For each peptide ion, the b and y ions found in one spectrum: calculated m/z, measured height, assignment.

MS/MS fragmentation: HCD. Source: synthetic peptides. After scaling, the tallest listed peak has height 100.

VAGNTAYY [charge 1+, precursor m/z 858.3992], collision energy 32
171.11 96 b2
182.08 15 y1
228.13 38 b3
342.18 62 b4
345.14 100 y2
416.18 11 y3
443.22 69 b5
514.26 78 b6
677.33 15 b7

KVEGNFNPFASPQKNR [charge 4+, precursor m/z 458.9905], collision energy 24
228.17 1 b2
289.16 1 y2
321.69 3 y5++
348.86 29 y9+++
357.21 4 b3
365.20 2 y6++
400.72 5 y7++
417.26 1 y3
474.26 15 y8++
522.78 100 y9++
528.28 12 b5
579.80 4 y10++
642.37 5 y5
675.35 14 b6
729.40 3 y6
789.39 4 b7
800.44 6 y7
947.51 2 y8

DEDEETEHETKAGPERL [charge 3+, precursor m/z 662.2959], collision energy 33
245.08 100 b2
257.65 5 y4++
286.16 2 y5++
288.20 9 y2
321.68 1 y6++
360.10 36 b3
385.73 6 y7++
436.25 7 y8++
489.15 7 b4
500.77 4 y9++
514.30 13 y4
569.30 42 y10++
571.32 43 y5
608.22 3 b10++
618.19 2 b5
633.83 13 y11++
642.36 47 y6
684.35 39 y12++
707.78 1 b12++
748.87 36 y13++
770.45 9 y7
813.39 26 y14++
870.91 66 y15++
935.43 1 y16++
1000.54 11 y9
1114.38 1 b9
1137.60 5 y10

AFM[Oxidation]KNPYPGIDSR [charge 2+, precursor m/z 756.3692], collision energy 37
175.12 8 y1
219.11 17 b2
262.15 68 y2
322.67 1 y6++
366.15 8 b3
377.18 4 y3
490.26 1 y4
494.24 2 b4
547.28 4 y5
608.29 6 b5
644.34 40 y6
807.40 8 y7
904.45 100 y8
1018.50 29 y9
1146.59 10 y10

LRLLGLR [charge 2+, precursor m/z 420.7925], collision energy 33
175.12 100 y1
270.19 17 b2
288.20 4 y2
345.22 23 y3
364.25 13 y6++
383.28 8 b3
458.31 37 y4
496.36 12 b4
553.38 47 b5
571.39 84 y5
666.47 28 b6